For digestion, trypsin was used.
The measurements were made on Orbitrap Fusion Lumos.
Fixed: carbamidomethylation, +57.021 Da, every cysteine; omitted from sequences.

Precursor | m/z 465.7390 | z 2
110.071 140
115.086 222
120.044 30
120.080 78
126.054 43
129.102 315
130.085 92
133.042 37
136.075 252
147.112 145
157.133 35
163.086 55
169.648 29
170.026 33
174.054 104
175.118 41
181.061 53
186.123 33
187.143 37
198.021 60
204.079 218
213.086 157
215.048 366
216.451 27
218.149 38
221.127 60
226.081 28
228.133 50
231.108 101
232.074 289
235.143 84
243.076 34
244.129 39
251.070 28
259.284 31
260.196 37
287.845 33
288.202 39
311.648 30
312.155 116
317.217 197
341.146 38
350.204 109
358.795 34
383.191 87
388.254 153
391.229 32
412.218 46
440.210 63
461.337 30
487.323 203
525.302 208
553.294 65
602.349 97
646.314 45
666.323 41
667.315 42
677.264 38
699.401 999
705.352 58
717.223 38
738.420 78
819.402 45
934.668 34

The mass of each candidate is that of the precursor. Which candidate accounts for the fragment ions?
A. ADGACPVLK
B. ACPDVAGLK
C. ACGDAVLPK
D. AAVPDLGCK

The answer is B, ACPDVAGLK. Matched b and y ions stand at 2 for A, 9 for B, 4 for C and 1 for D.

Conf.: 99%
Identified fragments: y1 at 147.11, y2 at 260.20, y3 at 317.22, y4 at 388.25, y5 at 487.32, y6 at 602.35, y7 at 699.40, y7(2+) at 350.20, b2 at 232.07, y1-H2O at 129.10, y1-NH3 at 130.09, a2 at 204.08, int VAG at 228.13, int PDV at 312.16, int PDVA at 383.19, int PDVAG at 440.21, int PDVAGL at 553.29, imm C(cam) at 133.04